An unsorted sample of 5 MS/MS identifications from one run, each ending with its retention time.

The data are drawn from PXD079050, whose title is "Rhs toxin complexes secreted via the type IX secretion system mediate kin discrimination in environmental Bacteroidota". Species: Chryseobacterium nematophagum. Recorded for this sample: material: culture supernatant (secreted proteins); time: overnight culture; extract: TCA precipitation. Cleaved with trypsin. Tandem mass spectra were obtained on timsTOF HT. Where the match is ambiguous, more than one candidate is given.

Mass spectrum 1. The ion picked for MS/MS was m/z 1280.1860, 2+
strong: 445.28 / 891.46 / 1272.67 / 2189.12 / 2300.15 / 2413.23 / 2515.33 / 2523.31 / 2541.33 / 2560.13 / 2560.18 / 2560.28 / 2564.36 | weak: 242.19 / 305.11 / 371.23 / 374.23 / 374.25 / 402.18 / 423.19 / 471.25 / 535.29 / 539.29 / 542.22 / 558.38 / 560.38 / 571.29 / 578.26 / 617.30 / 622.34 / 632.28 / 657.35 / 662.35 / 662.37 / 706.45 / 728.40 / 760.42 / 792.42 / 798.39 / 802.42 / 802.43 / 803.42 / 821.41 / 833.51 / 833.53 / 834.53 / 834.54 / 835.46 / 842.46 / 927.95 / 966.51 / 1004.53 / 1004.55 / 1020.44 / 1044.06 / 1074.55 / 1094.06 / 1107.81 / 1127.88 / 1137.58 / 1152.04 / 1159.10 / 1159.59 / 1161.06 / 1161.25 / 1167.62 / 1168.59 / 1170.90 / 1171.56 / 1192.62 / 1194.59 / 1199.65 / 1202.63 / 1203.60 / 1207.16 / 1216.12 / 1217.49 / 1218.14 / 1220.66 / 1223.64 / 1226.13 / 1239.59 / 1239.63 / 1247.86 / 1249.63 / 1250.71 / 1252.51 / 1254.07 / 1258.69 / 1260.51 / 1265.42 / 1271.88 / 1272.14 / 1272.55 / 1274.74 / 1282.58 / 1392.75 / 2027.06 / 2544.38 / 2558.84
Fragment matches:
y_4 445.28
y_7 +KFL 833.53
y_11 1220.66
y_13 +AT 1392.75
y_20 2189.12
y_21(2+) +E 1159.59
y_22(2+) +K 1223.64
b_2 +LK 242.19
b_3 +E 371.23
b_5 +YQ 662.35
b_8 +GTA 891.46
b_9 +L 1004.55
b_10 +Y 1167.62
b_17(2+) 927.95
b_21 2300.15
b_22 +L 2413.23
y_11-18 1202.63
y_19-18(2+) 1004.53
b_7-18 802.42
y_7+i 834.53
Peptide: LKEYQGTALYATGNTDKFLANLK
Match confidence: 0.99
Other possibilities: none found
Elution time: 41.2 minutes

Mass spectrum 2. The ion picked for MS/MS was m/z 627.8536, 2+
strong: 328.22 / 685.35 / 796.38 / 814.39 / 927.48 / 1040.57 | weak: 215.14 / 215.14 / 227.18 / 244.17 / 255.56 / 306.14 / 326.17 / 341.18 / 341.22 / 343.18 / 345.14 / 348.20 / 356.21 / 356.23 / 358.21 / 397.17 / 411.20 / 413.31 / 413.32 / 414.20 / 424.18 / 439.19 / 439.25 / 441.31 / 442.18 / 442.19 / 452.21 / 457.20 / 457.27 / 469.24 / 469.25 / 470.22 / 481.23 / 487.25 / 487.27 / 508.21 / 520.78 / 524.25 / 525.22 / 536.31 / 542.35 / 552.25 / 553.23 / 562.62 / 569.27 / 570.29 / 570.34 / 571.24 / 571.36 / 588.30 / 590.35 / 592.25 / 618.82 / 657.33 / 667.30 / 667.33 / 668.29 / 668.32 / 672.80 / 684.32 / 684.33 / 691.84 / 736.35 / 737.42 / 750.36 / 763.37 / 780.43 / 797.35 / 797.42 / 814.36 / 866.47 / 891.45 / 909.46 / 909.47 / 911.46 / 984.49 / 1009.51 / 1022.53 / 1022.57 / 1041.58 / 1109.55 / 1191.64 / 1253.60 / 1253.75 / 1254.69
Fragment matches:
y_2 +PK 244.17
y_3 +N 358.21
y_4 +E 487.25
y_5 +T 588.30
y_6 +P 685.35
y_6(2+) 343.18
y_7 +E 814.39
y_8 +I 927.48
y_9 +L 1040.57
y_9(2+) 520.78
b_2 +TI 215.14
b_3 +L 328.22
b_4 +I 441.31
b_5 +E 570.34
y_3-17 341.18
y_4-18 469.24
y_4-17 470.22
y_5-18 570.29
y_6-18 667.33
y_6-17 668.32
y_7-18 796.38
y_8-18 909.47
y_9-18 1022.53
a_5 542.35
p 1254.69
internal-IL 227.18
internal-TEN 345.14
internal-PTEN 442.19
internal-EPTE 457.20
Peptide: TILIEPTENPK
Match confidence: 0.99
Other possibilities: none found
Elution time: 32.7 minutes

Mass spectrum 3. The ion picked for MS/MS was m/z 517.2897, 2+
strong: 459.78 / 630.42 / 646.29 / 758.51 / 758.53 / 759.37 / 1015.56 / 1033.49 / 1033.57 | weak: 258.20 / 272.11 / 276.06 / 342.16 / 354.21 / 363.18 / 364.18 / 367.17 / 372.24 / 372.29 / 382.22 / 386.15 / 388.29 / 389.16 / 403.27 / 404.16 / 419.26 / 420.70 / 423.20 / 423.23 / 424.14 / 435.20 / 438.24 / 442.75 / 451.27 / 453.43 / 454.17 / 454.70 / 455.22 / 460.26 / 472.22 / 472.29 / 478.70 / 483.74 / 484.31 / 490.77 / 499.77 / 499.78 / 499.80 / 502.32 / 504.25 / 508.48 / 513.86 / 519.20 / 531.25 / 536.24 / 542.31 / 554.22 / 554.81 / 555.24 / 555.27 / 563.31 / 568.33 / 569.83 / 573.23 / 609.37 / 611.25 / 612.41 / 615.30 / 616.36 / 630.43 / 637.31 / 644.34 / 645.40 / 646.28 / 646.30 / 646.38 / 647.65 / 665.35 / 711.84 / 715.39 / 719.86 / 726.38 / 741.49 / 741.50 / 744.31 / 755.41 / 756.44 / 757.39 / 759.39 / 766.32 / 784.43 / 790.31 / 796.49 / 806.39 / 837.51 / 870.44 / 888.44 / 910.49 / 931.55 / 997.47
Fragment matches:
y_3 +LKK 388.29
y_5 +LE 630.42
y_6 +K 758.51
y_7(2+) +C(+57.02) 459.78
b_2 +DC(+57.02) 276.06
b_3 +K 404.16
b_5 +LE 646.29
b_6 +L 759.37
y_5-18 612.41
y_6-17 741.49
y_7-17(2+) 451.27
b_3-18 386.15
b_7-17 870.44
p 1033.57
internal-KLEL 484.31
Peptide: DC(+57.02)KLELKK
Match confidence: 0.99
Other possibilities: none found
Elution time: 19.3 minutes

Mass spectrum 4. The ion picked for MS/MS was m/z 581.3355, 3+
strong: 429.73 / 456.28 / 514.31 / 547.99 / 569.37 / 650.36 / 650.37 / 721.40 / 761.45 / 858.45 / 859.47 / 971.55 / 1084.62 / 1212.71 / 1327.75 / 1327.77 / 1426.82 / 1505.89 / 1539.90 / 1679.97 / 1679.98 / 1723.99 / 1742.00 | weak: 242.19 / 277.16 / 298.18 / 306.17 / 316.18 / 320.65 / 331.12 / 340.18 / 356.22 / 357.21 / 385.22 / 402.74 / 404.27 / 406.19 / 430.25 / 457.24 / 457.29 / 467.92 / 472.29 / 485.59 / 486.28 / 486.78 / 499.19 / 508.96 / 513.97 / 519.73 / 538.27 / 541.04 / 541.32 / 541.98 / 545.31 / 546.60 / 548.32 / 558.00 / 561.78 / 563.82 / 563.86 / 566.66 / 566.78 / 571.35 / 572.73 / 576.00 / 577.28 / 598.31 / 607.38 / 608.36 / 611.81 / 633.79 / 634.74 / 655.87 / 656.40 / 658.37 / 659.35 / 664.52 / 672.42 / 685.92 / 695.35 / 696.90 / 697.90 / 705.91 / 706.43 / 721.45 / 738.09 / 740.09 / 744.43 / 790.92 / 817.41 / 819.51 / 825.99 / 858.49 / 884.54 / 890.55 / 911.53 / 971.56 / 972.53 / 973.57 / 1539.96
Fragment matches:
y_5 650.36
y_6 +A 721.40
y_7 +H 858.45
y_7(2+) 429.73
y_8 +I 971.55
y_8(2+) 486.28
y_9 +I 1084.62
y_10 +K 1212.71
y_11 +D 1327.75
y_12 +V 1426.82
y_13 +L 1539.90
y_13(3+) 513.97
b_3 +TTL 316.18
b_6 +VDK 658.37
b_8 +II 884.54
y_11-17(2+) 655.87
y_13-18(2+) 761.45
b_3-18 298.18
p 1742.00
internal-KI 242.19
internal-DKI 357.21
Peptide: TTLVDKIIHATNIFR
Match confidence: 0.99
Other possibilities: none found
Elution time: 54.9 minutes

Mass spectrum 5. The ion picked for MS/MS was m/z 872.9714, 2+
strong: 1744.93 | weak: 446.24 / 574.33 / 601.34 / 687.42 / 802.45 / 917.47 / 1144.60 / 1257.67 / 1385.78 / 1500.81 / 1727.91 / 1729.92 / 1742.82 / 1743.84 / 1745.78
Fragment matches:
y_4 446.24
y_5 +K 574.33
y_6 +I 687.42
y_7 +D 802.45
y_8 +D 917.47
y_10 +NI 1144.60
y_11 +L 1257.67
y_12 +K 1385.78
y_13 +D 1500.81
b_5 601.34
p 1744.93
Peptide: MIDKLNIDDIKPSSR
Match confidence: 0.99
Other possibilities: none found
Elution time: 33.5 minutes